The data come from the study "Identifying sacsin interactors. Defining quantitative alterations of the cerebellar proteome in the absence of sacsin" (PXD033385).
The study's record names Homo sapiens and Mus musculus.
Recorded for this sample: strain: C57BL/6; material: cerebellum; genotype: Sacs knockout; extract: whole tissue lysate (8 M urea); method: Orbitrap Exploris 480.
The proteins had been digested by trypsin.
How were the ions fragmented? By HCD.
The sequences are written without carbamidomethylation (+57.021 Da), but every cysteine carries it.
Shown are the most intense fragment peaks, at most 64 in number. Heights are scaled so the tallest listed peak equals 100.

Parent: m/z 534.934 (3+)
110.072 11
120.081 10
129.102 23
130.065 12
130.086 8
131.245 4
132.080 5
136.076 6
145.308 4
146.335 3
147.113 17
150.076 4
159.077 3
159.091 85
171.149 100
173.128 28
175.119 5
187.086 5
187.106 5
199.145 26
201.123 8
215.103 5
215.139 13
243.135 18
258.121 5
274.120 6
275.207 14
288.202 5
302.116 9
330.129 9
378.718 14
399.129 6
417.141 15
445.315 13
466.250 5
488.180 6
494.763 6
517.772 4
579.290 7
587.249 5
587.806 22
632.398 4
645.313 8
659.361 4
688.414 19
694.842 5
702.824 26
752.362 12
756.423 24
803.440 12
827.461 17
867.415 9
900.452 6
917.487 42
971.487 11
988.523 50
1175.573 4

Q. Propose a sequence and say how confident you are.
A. VVDDWANDGWGLKK [99%]

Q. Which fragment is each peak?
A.
| m/z | ion |
|---|---|
| 129.102 | y(1)-H2O |
| 130.086 | y(1)-NH3 |
| 147.113 | y(1) |
| 159.091 | imm. W |
| 171.149 | a(2) |
| 187.106 | int. VD-CO |
| 199.145 | b(2) |
| 215.103 | int. VD |
| 274.120 | int. DW-CO |
| 275.207 | y(2) |
| 302.116 | int. DW |
| 330.129 | int. VDD |
| 417.141 | int. DDW |
| 445.315 | y(4) |
| 488.180 | int. DDWA |
| 494.763 | y(9)++ |
| 579.290 | y(10)-NH3++ |
| 587.806 | y(10)++ |
| 645.313 | y(11)++ |
| 688.414 | y(6) |
| 702.824 | y(12)++ |
| 752.362 | y(13)++ |
| 803.440 | y(7) |
| 900.452 | y(8)-NH3 |
| 917.487 | y(8) |
| 971.487 | y(9)-NH3 |
| 988.523 | y(9) |

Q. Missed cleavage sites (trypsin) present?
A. The count is 1, after K13.

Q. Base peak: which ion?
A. m/z 171.149 = a(2); the first 2 residues (VV), charge 1+, minus CO.